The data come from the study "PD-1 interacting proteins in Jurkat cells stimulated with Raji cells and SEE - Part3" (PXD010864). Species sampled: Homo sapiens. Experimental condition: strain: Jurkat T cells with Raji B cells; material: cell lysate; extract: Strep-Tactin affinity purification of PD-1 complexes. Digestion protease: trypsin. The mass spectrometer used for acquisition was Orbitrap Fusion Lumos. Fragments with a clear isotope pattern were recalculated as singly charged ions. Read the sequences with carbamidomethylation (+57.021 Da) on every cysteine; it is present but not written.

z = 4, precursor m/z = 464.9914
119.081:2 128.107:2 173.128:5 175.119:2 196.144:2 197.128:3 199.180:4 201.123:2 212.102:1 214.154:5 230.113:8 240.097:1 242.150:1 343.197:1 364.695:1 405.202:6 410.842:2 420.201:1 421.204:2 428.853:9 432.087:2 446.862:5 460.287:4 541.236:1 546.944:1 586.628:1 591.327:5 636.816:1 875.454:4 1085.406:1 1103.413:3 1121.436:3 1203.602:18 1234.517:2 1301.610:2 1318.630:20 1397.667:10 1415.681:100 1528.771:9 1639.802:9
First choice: VTQLPN[Deamidated]GRDFHMSVVR (98%)
PTMs: deamidation on N6; Error: +0.1 ppm; Cleavages seen: 11 of 15; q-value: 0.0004; From protein: Programmed cell death protein 1 (PDCD1, Q15116)
Peak annotations: 173.128 a2, 175.119 y1, 201.123 b2, 212.102 internal TQ-H2O, 214.154 internal QL-CO, 230.113 internal TQ, 242.150 internal QL, 343.197 internal TQL, 364.695 y6^2+, 460.287 y4, 541.236 internal PN[Deamidated]GRD, 586.628 y15^3+, 591.327 y5, 875.454 y7, 1203.602 y10, 1301.610 y11-NH3, 1318.630 y11, 1397.667 b12, 1415.681 y12, 1528.771 y13, 1639.802 y14-NH3